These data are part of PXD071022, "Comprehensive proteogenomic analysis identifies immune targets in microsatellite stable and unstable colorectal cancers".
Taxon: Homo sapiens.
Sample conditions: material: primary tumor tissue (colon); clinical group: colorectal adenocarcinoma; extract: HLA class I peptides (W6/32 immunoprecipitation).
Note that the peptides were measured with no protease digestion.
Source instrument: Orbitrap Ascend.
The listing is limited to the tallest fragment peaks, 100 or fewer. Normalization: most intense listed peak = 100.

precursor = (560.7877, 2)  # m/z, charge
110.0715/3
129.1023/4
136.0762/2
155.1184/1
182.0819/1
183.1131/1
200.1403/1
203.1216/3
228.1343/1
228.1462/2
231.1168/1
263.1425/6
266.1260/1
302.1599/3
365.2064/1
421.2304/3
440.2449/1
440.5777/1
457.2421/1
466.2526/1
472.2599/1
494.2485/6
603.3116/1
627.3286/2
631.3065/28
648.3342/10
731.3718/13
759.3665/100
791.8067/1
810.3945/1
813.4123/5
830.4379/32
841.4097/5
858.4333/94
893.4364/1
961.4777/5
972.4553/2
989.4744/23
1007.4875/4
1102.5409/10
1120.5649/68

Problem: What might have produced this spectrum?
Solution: ARHEHQVML
Chance of being right: 99%

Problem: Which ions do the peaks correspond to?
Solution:
110.0715	Imm-H
200.1403	QV-28 internal
203.1216	VM-28 internal
228.1343	QV internal
228.1462	b2
231.1168	VM internal
263.1425	y2
266.1260	HQ internal
365.2064	b3
466.2526	a4
472.2599	y4-18
494.2485	b4
603.3116	a5
627.3286	y5
631.3065	b5
731.3718	a6
759.3665	b6
830.4379	a7
841.4097	b7-17
858.4333	b7
893.4364	y7
961.4777	a8
972.4553	b8-17
989.4744	b8
1120.5649	precursor

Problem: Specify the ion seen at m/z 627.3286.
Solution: m/z 627.3286 is identified as y5, representing the last 5 residues (HQVML), charge 1+.